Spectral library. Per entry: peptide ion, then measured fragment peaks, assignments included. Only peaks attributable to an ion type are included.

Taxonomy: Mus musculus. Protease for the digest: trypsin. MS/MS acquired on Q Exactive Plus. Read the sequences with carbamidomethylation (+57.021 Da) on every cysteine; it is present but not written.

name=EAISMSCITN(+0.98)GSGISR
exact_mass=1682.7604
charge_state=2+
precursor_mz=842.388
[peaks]
- m/z 173.092 intensiteit 155 "a2"
- m/z 175.119 intensiteit 67 "y1"
- m/z 183.076 intensiteit 118 "b2-H2O"
- m/z 183.112 intensiteit 39 "int IS-H2O"
- m/z 191.084 intensiteit 62 "int SM-CO"
- m/z 201.071 intensiteit 25 "int SM-H2O"
- m/z 201.087 intensiteit 572 "b2"
- m/z 201.123 intensiteit 84 "int IS"
- m/z 219.079 intensiteit 85 "int SM"
- m/z 248.069 intensiteit 62 "int SC"
- m/z 262.150 intensiteit 127 "y2"
- m/z 296.160 intensiteit 81 "b3-H2O"
- m/z 306.110 intensiteit 34 "int SMS"
- m/z 314.172 intensiteit 115 "b3"
- m/z 383.192 intensiteit 255 "b4-H2O"
- m/z 401.200 intensiteit 84 "b4"
- m/z 432.256 intensiteit 99 "y4"
- m/z 514.231 intensiteit 47 "b5-H2O"
- m/z 519.288 intensiteit 41 "y5"
- m/z 576.309 intensiteit 596 "y6"
- m/z 601.265 intensiteit 39 "b6-H2O"
- m/z 676.795 intensiteit 30 "y13-H2O^2+"
- m/z 691.337 intensiteit 235 "y7"
- m/z 774.369 intensiteit 31 "y8-H2O"
- m/z 792.383 intensiteit 728 "y8"
- m/z 905.466 intensiteit 365 "y9"
- m/z 1065.496 intensiteit 410 "y10"
- m/z 1134.515 intensiteit 70 "y11-H2O"
- m/z 1152.529 intensiteit 999 "y11"
- m/z 1265.570 intensiteit 29 "y12-H2O"
- m/z 1283.570 intensiteit 328 "y12"
- m/z 1352.584 intensiteit 75 "y13-H2O"
- m/z 1370.602 intensiteit 760 "y13"
- m/z 1483.679 intensiteit 48 "y14"
Confidence: near certain

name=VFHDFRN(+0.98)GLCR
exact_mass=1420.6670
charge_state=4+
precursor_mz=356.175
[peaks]
- m/z 110.072 intensiteit 546 "H immonium"
- m/z 112.088 intensiteit 100 "R-NH3 immonium"
- m/z 120.081 intensiteit 799 "F immonium"
- m/z 133.044 intensiteit 114 "C(cam) immonium"
- m/z 158.093 intensiteit 75 "y1-NH3"
- m/z 175.119 intensiteit 249 "y1"
- m/z 219.151 intensiteit 122 "a2"
- m/z 253.093 intensiteit 134 "int HD"
- m/z 257.141 intensiteit 179 "int FH-CO"
- m/z 285.135 intensiteit 437 "int FH"
- m/z 318.123 intensiteit 234 "y2-NH3"
- m/z 335.149 intensiteit 475 "y2"
- m/z 392.518 intensiteit 374 "y9^3+"
- m/z 400.161 intensiteit 84 "int FHD"
- m/z 419.204 intensiteit 137 "int DFR"
- m/z 441.541 intensiteit 93 "y10^3+"
- m/z 453.720 intensiteit 60 "y7-NH3^2+"
- m/z 462.230 intensiteit 676 "y7^2+"
- m/z 487.726 intensiteit 75 "b8^2+"
- m/z 488.232 intensiteit 80 "y4-NH3"
- m/z 505.256 intensiteit 999 "y4"
- m/z 519.743 intensiteit 558 "y8^2+"
- m/z 534.231 intensiteit 277 "int DFRN(+0.98)"
- m/z 588.275 intensiteit 186 "y9^2+"
- m/z 620.281 intensiteit 88 "y5"
Confidence: near certain